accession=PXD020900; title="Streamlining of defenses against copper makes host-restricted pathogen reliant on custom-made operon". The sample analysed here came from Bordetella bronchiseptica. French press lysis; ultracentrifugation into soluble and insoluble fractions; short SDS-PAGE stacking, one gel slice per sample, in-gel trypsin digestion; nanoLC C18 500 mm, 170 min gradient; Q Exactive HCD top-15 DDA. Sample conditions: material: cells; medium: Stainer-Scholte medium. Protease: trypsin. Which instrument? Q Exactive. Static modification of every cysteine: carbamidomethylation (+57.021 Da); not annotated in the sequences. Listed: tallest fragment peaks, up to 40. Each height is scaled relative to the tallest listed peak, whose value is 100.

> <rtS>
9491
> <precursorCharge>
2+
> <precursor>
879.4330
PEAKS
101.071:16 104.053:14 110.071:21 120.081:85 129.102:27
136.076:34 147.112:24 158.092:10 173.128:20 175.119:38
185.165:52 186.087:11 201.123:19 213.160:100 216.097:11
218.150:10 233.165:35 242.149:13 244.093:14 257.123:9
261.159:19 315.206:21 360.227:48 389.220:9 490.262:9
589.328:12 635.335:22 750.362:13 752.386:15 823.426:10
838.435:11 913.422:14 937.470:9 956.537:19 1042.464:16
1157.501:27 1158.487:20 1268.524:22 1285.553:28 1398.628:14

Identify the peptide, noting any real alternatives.
VLFIQDEYDTTNTAK - confident, 99%

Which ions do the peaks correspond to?
101.071 Imm-Q, 120.081 Imm-F, 129.102 y1-H2O, 136.076 Imm-Y, 147.112 y1, 185.165 a2, 201.123 y2-NH3, 213.160 b2, 216.097 internal-TN, 218.150 y2, 233.165 internal-LF-CO, 242.149 internal-IQ, 244.093 internal-QD, 261.159 internal-LF, 360.227 b3, 389.220 internal-FIQ, 635.335 y6, 750.362 y7, 913.422 y8, 1042.464 y9, 1157.501 y10, 1268.524 y11-NH3, 1285.553 y11, 1398.628 y12

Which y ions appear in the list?
y1, y2, y6, y7, y8, y9, y10, y11 and y12.

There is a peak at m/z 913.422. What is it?
Ion y8 is the peak at m/z 913.422: the last 8 residues (YDTTNTAK), charge 1+.

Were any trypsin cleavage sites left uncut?
Count: 0.

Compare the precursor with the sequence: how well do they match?
From the calculated m/z, 879.4332, an error of -0.3 ppm follows.